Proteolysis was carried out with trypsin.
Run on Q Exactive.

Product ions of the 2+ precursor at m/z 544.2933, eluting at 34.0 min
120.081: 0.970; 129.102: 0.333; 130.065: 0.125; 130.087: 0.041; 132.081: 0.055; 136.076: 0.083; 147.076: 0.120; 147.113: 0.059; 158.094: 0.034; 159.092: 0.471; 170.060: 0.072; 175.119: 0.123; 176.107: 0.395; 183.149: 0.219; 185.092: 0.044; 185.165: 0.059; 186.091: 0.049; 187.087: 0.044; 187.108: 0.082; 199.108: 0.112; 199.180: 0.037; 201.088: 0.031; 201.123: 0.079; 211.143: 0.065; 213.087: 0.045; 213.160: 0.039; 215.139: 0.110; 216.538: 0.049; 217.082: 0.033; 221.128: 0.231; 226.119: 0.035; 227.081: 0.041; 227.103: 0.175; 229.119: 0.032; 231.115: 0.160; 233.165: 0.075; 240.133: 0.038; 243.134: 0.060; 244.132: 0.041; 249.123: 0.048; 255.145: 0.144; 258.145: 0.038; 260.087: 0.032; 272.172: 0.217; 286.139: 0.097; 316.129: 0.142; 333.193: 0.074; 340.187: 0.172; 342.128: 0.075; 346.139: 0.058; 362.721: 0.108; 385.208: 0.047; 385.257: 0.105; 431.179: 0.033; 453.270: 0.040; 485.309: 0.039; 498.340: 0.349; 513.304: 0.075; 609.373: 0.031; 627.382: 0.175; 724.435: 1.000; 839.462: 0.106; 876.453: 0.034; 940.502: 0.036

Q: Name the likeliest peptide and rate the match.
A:
#1 FTDPELLPR [0.99]

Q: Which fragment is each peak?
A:
120.08 immonium F
158.09 y1-17
175.12 y1
183.15 internal LP-28
185.09 internal DP-28
199.11 internal PE-28
211.14 internal LP
213.09 internal DP
215.14 internal EL-28
217.08 internal TD
221.13 a2
227.10 internal PE
231.12 b2-18
243.13 internal EL
249.12 b2
255.15 y2-17
272.17 y2
340.19 internal PEL
342.13 internal DPE
346.14 b3-18
362.72 y6^2+
385.26 y3
453.27 internal PELL
498.34 y4
609.37 y5-18
627.38 y5
724.44 y6
839.46 y7
940.50 y8